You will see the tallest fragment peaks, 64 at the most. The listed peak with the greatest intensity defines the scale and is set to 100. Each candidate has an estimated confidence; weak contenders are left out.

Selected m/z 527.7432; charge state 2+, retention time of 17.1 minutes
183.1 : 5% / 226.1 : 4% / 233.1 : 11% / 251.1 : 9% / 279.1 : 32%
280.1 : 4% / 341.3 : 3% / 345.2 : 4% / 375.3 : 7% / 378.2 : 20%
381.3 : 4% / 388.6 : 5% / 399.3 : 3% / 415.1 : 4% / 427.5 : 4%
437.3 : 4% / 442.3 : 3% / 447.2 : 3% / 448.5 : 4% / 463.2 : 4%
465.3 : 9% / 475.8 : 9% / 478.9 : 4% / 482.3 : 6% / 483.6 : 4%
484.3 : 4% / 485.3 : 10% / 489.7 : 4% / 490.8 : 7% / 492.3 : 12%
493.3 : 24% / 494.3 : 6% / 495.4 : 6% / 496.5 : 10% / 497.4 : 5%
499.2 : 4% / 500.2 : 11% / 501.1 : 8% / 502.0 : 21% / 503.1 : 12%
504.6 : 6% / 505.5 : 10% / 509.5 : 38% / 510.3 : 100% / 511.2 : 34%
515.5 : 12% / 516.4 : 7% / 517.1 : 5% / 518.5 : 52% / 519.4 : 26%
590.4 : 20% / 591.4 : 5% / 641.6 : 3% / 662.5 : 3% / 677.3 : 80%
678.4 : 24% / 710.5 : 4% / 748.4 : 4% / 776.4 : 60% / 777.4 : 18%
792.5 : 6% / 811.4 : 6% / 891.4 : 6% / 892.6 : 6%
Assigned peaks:
- 375.3: y3
- 590.4: y5
- 677.3: y6
- 776.4: y7
- 279.1: b2
- 378.2: b3
- 465.3: b4
- 485.3: y4-H2O
- 447.2: b4-H2O
- 251.1: a2
- 518.5: precursor-H2O 2+
- 591.4: y5 M+1
- 678.4: y6 M+1
- 777.4: y7 M+1
Shortlist: {"YDVSSQNNK": "99%"}
Formula: C43H67N13O18
Calculated mass: 1053.4727 Da
Precursor error: -0.8 ppm
Cleavages seen: 4 of 8
Order not shown by the fragments: Y1-D2, S5-Q6, N7-K9

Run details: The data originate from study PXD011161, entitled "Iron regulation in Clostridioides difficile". The biological source of the sample is Clostridioides difficile 050-P50-2011. Sample details: material: cells (cytoplasmic proteome); genotype: wild type; treatment: high iron; dose: 15 µM iron; time: exponential growth phase; medium: Clostridium difficile minimal medium (CDMM). The peptides result from digestion with trypsin. Note that the data were acquired on LTQ Orbitrap Elite with CID fragmentation. Fragments were measured at unit resolution, so match them within 0.5 m/z.